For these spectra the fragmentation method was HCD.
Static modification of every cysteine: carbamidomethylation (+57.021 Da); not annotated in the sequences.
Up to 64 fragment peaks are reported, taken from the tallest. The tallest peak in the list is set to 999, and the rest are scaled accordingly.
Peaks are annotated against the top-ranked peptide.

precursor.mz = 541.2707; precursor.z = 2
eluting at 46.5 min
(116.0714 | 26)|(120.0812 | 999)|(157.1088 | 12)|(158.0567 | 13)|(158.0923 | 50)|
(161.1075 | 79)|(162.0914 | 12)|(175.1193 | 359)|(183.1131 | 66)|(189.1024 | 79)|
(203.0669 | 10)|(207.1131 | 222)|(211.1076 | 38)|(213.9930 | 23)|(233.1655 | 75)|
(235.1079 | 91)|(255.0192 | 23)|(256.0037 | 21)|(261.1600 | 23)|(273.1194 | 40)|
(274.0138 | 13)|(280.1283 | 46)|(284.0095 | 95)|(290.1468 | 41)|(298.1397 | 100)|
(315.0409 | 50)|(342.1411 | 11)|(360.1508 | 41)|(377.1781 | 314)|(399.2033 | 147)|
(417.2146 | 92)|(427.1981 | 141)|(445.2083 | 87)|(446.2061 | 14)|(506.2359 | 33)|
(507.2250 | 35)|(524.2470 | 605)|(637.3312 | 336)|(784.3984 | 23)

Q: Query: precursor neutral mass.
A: (m/z − 1.00728) × 2 = 1080.527 Da.

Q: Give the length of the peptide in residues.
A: 9 residues long.

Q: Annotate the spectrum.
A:
* 120.0812 = imm. F
* 157.1088 = y1-H2O
* 158.0923 = y1-NH3
* 175.1193 = y1
* 183.1131 = a2
* 203.0669 = int SD
* 207.1131 = int SF-CO
* 211.1076 = b2
* 233.1655 = int FL-CO
* 235.1079 = int SF
* 261.1600 = int FL
* 273.1194 = y2-NH3
* 280.1283 = b3-H2O
* 290.1468 = y2
* 298.1397 = b3
* 360.1508 = y3-NH3
* 377.1781 = y3
* 417.2146 = a4
* 427.1981 = b4-H2O
* 445.2083 = b4
* 506.2359 = y4-H2O
* 507.2250 = y4-NH3
* 524.2470 = y4
* 637.3312 = y5
* 784.3984 = y6

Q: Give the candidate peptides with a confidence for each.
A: [Gln->pyro-Glu]-QVSFLFSDR (high, 99%)

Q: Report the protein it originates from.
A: Catalase (CAT, P04040), residues 195 to 203.

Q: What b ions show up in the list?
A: b2, b3 and b4.

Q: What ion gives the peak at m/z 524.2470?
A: The identity of the m/z 524.2470 peak is y4: the last 4 residues (FSDR), charge 1+.